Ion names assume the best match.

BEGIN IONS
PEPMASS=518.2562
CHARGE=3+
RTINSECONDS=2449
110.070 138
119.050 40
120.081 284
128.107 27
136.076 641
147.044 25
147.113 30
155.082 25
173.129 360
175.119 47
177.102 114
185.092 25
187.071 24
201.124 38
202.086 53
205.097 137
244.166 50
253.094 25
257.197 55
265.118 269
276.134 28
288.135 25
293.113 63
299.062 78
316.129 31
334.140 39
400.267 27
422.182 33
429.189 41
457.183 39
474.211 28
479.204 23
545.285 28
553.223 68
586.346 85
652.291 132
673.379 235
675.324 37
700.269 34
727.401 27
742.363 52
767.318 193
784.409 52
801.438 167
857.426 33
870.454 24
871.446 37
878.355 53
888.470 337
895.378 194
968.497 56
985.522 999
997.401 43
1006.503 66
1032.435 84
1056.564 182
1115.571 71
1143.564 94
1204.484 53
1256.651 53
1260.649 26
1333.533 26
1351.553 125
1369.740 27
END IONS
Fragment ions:
imm. F	120.081
imm. Y	136.076
y1	147.113
internal GF-CO	177.102
internal PS	185.092
internal EG	187.071
internal GF	205.097
y2	244.166
a2	265.118
internal GFA	276.134
b2	293.113
internal EGF-H2O	316.129
internal EGF	334.140
y3	400.267
y4	586.346
y5	673.379
internal PSQSWR	742.363
y6-NH3	784.409
y6	801.438
y7-H2O	870.454
y7-NH3	871.446
y7	888.470
y8-NH3	968.497
y8	985.522
y9	1056.564
y11	1260.649
Sequence: YEGFAPSQSWRPK, 99%
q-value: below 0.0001

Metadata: Experimental condition: organism: Treponema phagedenis; material: cell pellet. Protease: trypsin. Mass spectrometer: Q Exactive.